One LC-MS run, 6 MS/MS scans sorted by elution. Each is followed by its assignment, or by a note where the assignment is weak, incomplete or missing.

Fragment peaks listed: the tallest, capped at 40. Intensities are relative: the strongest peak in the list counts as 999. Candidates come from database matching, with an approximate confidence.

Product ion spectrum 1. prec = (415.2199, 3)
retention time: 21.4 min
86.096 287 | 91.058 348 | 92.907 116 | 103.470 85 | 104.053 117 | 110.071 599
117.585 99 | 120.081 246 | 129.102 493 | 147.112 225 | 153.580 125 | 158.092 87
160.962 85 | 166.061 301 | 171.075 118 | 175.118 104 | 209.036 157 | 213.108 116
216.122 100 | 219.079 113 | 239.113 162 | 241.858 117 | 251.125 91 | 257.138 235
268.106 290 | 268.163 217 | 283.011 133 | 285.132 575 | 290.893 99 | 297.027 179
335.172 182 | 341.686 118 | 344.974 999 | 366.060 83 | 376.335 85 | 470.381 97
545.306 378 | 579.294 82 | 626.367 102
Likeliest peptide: unassigned

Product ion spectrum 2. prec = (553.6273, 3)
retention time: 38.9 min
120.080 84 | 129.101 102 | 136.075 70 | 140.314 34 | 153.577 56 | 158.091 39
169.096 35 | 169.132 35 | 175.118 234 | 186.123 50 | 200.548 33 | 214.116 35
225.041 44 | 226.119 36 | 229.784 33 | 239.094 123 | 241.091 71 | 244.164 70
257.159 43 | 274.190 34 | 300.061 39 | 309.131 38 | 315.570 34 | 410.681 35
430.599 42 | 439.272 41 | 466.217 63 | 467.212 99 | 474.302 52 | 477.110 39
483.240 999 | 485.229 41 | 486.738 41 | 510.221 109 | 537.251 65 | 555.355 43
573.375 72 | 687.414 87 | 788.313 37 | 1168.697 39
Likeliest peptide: IEHHAMGPVNVSIVR
Estimated confidence: 85%
Runners-up: something unlisted, probability 15%
Formula: C72H119N23O20S | Precursor error: -7.3 ppm | Explained intensity: 20% | Cleavages seen: 5 of 14 | Taxon: Nitrospira moscoviensis
Explained peaks:
120.080 84 = ? | 129.101 102 = ? | 136.075 70 = ? | 140.314 34 = ? | 153.577 56 = ? | 158.091 39 = y1-NH3
169.096 35 = ? | 169.132 35 = ? | 175.118 234 = y1 | 186.123 50 = ? | 200.548 33 = ? | 214.116 35 = ?
225.041 44 = ? | 226.119 36 = ? | 229.784 33 = ? | 239.094 123 = ? | 241.091 71 = ? | 244.164 70 = ?
257.159 43 = y2-NH3 | 274.190 34 = y2 | 300.061 39 = ? | 309.131 38 = ? | 315.570 34 = ? | 410.681 35 = ?
430.599 42 = ? | 439.272 41 = ? | 466.217 63 = ? | 467.212 99 = ? | 474.302 52 = y4 | 477.110 39 = ?
483.240 999 = ? | 485.229 41 = ? | 486.738 41 = b9++ | 510.221 109 = ? | 537.251 65 = ? | 555.355 43 = y5-H2O
573.375 72 = y5 | 687.414 87 = y6 | 788.313 37 = ? | 1168.697 39 = ?

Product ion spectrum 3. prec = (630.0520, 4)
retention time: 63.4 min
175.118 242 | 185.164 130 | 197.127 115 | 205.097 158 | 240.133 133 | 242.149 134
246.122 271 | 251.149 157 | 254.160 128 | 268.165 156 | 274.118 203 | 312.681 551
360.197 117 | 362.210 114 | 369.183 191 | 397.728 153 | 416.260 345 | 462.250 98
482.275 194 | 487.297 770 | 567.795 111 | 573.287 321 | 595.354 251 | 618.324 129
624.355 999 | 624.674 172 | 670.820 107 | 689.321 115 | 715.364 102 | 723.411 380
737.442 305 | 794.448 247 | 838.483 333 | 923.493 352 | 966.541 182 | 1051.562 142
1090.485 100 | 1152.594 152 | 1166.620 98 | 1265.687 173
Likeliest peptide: unknown
Seems to contain ions of: RPDLLQAEQTLHAAVAR/3 at m/z 630.35, with y1 175.12, b2 254.16, y4 416.26, b4 482.28, y5 487.30, b5 595.35, y6 624.36, b6 723.41, y7 737.44, b7 794.45, b8 923.49, b10 1152.59, y11 1166.62, b11 1265.69

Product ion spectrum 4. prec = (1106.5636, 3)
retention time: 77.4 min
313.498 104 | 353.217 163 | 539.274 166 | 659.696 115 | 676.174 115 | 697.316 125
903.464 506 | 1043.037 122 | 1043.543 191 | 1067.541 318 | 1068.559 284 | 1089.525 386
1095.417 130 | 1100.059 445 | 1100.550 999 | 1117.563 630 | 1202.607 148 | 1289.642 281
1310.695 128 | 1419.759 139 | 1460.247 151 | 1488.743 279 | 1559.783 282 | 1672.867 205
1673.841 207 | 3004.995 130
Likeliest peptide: no confident match

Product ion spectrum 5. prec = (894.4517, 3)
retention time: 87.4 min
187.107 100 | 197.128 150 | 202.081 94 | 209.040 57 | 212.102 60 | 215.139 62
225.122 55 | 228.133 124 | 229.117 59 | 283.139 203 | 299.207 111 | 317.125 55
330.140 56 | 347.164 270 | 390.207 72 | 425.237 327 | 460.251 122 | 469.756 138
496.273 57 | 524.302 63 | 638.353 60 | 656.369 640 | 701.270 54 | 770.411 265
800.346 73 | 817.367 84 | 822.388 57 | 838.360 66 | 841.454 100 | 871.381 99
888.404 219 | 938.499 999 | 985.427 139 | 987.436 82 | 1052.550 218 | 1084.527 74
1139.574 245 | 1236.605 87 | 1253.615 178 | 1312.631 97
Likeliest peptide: unidentified

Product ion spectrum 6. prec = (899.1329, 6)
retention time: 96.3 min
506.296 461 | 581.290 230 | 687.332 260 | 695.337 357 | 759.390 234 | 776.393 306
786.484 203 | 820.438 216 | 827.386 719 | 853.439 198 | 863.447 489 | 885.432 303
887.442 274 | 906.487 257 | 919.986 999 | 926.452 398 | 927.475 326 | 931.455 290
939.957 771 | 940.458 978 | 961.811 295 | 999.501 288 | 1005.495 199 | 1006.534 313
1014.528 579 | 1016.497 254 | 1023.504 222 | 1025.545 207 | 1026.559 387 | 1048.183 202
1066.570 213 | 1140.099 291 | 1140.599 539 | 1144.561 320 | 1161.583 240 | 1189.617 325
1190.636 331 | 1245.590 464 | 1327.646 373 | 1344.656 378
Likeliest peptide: unassigned

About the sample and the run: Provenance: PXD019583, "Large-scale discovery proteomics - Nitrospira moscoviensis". Sample from Nitrospira moscoviensis. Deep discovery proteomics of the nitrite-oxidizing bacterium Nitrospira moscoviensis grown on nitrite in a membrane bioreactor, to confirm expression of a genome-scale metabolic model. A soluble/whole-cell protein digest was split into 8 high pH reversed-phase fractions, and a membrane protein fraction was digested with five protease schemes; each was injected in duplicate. The digestion used trypsin. The spectra were recorded on Q Exactive.